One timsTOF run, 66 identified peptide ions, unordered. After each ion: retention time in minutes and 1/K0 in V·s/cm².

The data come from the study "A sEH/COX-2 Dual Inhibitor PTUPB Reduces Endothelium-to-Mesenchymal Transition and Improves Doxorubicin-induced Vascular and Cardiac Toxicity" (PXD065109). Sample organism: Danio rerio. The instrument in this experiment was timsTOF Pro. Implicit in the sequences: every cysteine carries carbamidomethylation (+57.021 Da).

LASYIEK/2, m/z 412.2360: 26.1 min, 1/K0 0.723
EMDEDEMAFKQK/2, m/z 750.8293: 27.4 min, 1/K0 1.010
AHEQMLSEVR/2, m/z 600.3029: 25.2 min, 1/K0 0.887
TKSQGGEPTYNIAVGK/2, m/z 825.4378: 27.7 min, 1/K0 1.012
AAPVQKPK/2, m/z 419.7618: 15.6 min, 1/K0 0.745
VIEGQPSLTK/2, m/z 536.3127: 26.1 min, 1/K0 0.833
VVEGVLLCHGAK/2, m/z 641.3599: 30.1 min, 1/K0 0.940
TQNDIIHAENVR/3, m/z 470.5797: 26.3 min, 1/K0 0.790
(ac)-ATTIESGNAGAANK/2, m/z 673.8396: 25.2 min, 1/K0 0.960
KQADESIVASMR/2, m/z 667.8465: 27.9 min, 1/K0 0.932
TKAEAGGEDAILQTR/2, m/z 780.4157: 27.1 min, 1/K0 0.996
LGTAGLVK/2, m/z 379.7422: 27.3 min, 1/K0 0.713
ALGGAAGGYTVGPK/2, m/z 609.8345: 29.4 min, 1/K0 0.898
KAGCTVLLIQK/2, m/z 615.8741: 30.8 min, 1/K0 0.896
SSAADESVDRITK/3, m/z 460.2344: 23.6 min, 1/K0 0.727
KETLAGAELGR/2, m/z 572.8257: 25.6 min, 1/K0 0.861
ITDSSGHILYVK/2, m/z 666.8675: 30.0 min, 1/K0 0.952
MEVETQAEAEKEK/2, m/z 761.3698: 21.8 min, 1/K0 1.019
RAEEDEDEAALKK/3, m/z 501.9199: 19.0 min, 1/K0 0.775
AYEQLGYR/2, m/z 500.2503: 26.5 min, 1/K0 0.815
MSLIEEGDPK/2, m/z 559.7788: 31.8 min, 1/K0 0.865
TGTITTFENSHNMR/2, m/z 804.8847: 28.6 min, 1/K0 1.030
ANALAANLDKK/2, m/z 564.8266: 24.6 min, 1/K0 0.898
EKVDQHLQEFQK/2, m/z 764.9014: 24.6 min, 1/K0 0.976
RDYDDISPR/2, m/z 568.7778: 22.9 min, 1/K0 0.896
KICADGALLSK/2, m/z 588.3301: 28.1 min, 1/K0 0.905
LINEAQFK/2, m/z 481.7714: 29.0 min, 1/K0 0.775
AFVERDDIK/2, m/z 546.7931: 24.6 min, 1/K0 0.859
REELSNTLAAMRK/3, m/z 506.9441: 30.1 min, 1/K0 0.802
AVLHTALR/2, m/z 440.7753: 24.5 min, 1/K0 0.784
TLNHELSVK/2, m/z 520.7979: 24.0 min, 1/K0 0.818
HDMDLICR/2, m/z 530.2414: 28.1 min, 1/K0 0.827
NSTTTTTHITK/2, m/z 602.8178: 17.5 min, 1/K0 0.868
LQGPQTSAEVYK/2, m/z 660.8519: 27.1 min, 1/K0 0.933
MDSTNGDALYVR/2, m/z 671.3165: 29.9 min, 1/K0 0.934
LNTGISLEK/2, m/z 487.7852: 31.3 min, 1/K0 0.796
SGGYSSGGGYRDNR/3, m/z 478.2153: 18.0 min, 1/K0 0.770
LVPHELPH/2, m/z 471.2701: 26.7 min, 1/K0 0.836
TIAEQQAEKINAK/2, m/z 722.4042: 23.1 min, 1/K0 1.006
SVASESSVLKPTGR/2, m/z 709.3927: 26.3 min, 1/K0 0.972
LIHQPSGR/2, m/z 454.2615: 18.4 min, 1/K0 0.789
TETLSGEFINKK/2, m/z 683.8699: 30.0 min, 1/K0 0.978
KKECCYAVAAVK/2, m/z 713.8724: 22.5 min, 1/K0 0.991
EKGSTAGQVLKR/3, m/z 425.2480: 19.1 min, 1/K0 0.747
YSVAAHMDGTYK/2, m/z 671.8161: 26.5 min, 1/K0 0.915
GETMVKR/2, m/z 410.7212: 15.5 min, 1/K0 0.734
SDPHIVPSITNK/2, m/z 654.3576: 30.0 min, 1/K0 0.911
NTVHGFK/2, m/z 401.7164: 17.9 min, 1/K0 0.735
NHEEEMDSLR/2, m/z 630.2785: 22.6 min, 1/K0 0.916
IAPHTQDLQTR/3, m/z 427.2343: 21.8 min, 1/K0 0.696
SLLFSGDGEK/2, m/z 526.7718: 34.6 min, 1/K0 0.821
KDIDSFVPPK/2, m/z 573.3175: 30.0 min, 1/K0 0.869
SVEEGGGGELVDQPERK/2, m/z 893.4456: 24.8 min, 1/K0 1.064
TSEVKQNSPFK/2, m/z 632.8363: 22.1 min, 1/K0 0.898
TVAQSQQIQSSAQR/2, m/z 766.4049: 21.0 min, 1/K0 0.965
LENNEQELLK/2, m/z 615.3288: 29.0 min, 1/K0 0.923
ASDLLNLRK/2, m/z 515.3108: 30.1 min, 1/K0 0.842
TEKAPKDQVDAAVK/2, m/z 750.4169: 20.8 min, 1/K0 0.982
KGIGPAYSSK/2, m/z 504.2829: 20.4 min, 1/K0 0.809
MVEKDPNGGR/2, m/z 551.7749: 15.9 min, 1/K0 0.827
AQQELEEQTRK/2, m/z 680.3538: 18.5 min, 1/K0 0.935
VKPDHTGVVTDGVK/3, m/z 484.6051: 21.8 min, 1/K0 0.761
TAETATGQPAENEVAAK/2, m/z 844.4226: 22.6 min, 1/K0 1.006
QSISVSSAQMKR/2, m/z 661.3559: 24.3 min, 1/K0 0.951
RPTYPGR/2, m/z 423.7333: 17.9 min, 1/K0 0.769
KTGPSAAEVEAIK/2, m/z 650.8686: 26.1 min, 1/K0 0.921